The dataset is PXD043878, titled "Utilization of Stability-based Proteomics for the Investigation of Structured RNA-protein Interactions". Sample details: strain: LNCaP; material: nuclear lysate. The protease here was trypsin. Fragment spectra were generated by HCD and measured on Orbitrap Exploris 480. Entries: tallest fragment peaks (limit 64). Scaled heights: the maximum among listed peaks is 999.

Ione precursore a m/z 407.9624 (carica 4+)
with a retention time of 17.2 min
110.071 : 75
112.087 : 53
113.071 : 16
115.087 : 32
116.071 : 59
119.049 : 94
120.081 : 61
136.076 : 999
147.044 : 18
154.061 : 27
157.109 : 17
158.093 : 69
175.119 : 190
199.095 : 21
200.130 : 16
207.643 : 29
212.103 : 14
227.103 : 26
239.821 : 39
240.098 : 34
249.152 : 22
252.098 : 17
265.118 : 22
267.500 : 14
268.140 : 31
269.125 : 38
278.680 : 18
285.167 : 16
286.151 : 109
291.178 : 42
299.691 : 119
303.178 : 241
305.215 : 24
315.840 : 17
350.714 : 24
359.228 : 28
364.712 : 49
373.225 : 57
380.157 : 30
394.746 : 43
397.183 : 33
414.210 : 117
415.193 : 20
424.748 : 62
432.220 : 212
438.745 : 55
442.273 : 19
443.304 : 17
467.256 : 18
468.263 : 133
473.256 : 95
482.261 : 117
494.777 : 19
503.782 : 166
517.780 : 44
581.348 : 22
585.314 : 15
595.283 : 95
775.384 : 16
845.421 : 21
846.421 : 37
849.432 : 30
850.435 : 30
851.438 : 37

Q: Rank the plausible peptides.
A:
- [+304.2071]-HRFMSAYEQR (confidence 99%)

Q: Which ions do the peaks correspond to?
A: Y immonium (136.076) | y2 (303.178) | y3 (432.220) | y1 (175.119) | b2++ (299.691) | y3-H2O (414.210) | b5++ (482.261) | y2-NH3 (286.151) | b5-H2O++ (473.256) | y4 (595.283) | H immonium (110.071) | y1-NH3 (158.093) | F immonium (120.081) | b3++ (373.225) | b4++ (438.745) | R-NH3 immonium (112.087) | b3-NH3++ (364.712) | b6++ (517.780) | b2-NH3++ (291.178) | whole tag (305.215) | b2-NH3 (581.348) | b3+++ (249.152) | y3-NH3 (415.193) | b1 (442.273) | y1-H2O (157.109) | b2+++ (200.130) | y2-H2O (285.167)